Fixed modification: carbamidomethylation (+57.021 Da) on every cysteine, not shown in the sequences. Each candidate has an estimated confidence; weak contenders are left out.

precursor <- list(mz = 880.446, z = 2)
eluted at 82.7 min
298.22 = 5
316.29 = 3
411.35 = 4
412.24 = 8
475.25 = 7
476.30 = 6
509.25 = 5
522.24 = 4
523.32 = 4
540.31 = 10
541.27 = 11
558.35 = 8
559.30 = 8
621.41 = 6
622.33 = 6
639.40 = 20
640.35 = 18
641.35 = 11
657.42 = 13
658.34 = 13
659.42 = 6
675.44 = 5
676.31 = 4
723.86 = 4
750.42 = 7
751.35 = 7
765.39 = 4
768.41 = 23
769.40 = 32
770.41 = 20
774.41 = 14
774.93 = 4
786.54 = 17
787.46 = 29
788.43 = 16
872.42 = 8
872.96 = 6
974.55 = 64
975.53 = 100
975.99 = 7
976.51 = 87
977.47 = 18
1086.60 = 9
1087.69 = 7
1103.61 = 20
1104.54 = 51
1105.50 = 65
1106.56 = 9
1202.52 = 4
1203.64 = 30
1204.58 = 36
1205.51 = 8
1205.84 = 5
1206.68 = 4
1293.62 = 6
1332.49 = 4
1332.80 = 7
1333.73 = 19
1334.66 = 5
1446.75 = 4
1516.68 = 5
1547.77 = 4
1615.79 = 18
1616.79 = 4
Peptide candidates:
* TITLEVEPSDSIDNVK (confidence 90%)
Intensity explained: 23%
Bonds covered: 6 of 15
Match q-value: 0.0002
Fragment ions: 475.25 [y4] | 675.44 [y6] | 974.55 [y9] | 1103.61 [y10] | 1202.52 [y11] | 316.29 [b3] | 558.35 [b5] | 657.42 [b6] | 786.54 [b7] | 1086.60 [y10-NH3] | 298.22 [b3-H2O] | 411.35 [b4-H2O] | 540.31 [b5-H2O] | 639.40 [b6-H2O] | 768.41 [b7-H2O] | 1087.69 [y10-NH3 iso1]

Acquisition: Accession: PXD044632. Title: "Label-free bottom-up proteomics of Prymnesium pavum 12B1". In terms of species, the sample is from Prymnesium parvum. Sample details: strain: 12B1; material: lyophilized cell pellet; extract: tryptic peptides (urea/SDS lysate). The proteins underwent trypsin digestion. Fragmentation was carried out by CID, with Orbitrap Fusion as the instrument. MS2 resolution: low (0.5 m/z tolerance).